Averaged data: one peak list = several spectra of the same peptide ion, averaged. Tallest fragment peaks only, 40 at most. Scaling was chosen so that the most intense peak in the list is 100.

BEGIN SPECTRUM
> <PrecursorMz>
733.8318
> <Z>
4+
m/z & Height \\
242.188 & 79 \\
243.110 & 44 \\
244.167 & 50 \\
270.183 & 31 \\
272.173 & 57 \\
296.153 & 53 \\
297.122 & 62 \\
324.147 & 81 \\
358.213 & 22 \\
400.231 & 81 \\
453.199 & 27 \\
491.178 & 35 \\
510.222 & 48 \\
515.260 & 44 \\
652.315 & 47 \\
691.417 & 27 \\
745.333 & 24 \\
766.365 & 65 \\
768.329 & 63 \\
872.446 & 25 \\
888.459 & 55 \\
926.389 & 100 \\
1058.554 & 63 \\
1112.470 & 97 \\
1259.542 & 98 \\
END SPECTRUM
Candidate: HWQQGMHNVAWNALFWC(+57.02)NHDQPR
ID confidence: 0.99
Elemental formula: C131H178N42O33S2
Monoisotopic mass: 2931.2983 Da
Cleavages seen: 13 of 22
What each peak is: y2 (272.173) | a2 (296.153) | b2 (324.147) | y3 (400.231) | b7^2 (453.199) | b8^2 (510.222) | y4 (515.260) | y5 (652.315) | b12^2 (745.333) | y6 (766.365) | b6 (768.329) | y7 (926.389) | y8 (1112.470) | y9 (1259.542)

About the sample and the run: Sample species: Escherichia coli. Peptide fragmentation: HCD.